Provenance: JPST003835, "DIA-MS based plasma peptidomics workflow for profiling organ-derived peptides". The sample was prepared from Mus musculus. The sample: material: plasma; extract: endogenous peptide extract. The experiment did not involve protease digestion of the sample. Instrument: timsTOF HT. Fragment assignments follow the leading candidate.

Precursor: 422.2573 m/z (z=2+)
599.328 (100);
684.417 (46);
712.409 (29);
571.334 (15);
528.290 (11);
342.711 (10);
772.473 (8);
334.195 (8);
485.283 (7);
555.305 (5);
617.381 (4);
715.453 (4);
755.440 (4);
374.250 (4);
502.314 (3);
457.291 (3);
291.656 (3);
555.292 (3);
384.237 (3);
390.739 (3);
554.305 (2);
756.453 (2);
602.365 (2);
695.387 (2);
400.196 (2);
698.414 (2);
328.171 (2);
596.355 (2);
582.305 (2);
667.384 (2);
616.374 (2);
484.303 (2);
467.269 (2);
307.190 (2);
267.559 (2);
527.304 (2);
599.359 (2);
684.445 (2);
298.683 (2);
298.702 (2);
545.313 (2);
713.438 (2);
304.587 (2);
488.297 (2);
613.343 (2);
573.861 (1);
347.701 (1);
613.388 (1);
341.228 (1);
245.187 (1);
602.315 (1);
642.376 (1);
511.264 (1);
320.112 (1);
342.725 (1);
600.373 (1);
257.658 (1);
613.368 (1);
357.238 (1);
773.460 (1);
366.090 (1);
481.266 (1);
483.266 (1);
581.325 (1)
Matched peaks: {"245.19": "y2", "616.37": "y5", "715.45": "y6", "772.47": "y7", "384.24": "b4", "485.28": "b5", "599.33": "b6", "712.41": "b7", "599.36": "y5-NH3", "698.41": "y6-NH3", "755.44": "y7-NH3", "467.27": "b5-H2O", "581.33": "b6-H2O", "582.31": "b6-NH3", "291.66": "b6-NH3++", "695.39": "b7-NH3", "347.70": "b7-H2O++", "457.29": "a5", "571.33": "a6", "684.42": "a7"}
Proposed peptide: AGVRTNLL
Certainty: 99%
Mods: none; Molecular formula: C36H66N12O11; Precursor error: +3.1 ppm; Intensity explained: 69%; Cleavages seen: 7 of 7; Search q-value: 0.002; Species: Mus musculus; Observed mass: 842.500 Da; Order not shown by the fragments: none